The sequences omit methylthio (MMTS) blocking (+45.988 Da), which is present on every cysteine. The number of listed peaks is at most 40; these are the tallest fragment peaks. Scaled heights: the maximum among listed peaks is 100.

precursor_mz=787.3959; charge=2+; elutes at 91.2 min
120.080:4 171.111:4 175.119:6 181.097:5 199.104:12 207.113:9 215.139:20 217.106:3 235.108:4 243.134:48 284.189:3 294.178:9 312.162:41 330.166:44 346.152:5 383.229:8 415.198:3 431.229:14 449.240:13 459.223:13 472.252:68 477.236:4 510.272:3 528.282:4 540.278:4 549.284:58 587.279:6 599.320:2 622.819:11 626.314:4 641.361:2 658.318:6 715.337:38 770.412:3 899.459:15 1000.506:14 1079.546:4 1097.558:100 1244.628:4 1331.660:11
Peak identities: y1+ = 175.119 | y4+ = 472.252 | y5+ = 587.279 | y6+ = 658.318 | y7+ = 715.337 | y9+ = 899.459 | y10+ = 1000.506 | y11+ = 1097.558 | y11++ = 549.284 | y12+ = 1244.628 | y12++ = 622.819 | y13+ = 1331.660 | b2+ = 243.134 | b3+ = 330.166 | b4+ = 477.236 | y11-H2O+ = 1079.546 | y11-H2O++ = 540.278 | b4-H2O+ = 459.223 | b7-H2O+ = 770.412 | a2+ = 215.139 | a4+ = 449.240 | int(SF-CO) = 207.113 | int(SF) = 235.108 | int(PTIA) = 383.229 | F immonium = 120.080
Proposed peptides: {"LESFPTIAGADPAER": "99%"}
Modified residues: none | Chemical formula: C69H108N18O24 | Calculated mass: 1572.7784 Da | Precursor error: -0.7 ppm | Share of listed intensity explained: 82% | Backbone bonds with an ion: 10 of 14 | Source protein: LLGL domain-containing protein (HPBE_LOCUS19016, A0A183GAH0) | Residues whose order the peaks leave open: L1-E2, I7-A8, P12-E14

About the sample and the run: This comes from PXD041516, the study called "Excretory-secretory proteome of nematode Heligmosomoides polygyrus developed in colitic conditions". Derived from Heligmosomoides polygyrus bakeri. Protein cleavage by trypsin. For these measurements the instrument was LTQ Orbitrap Elite.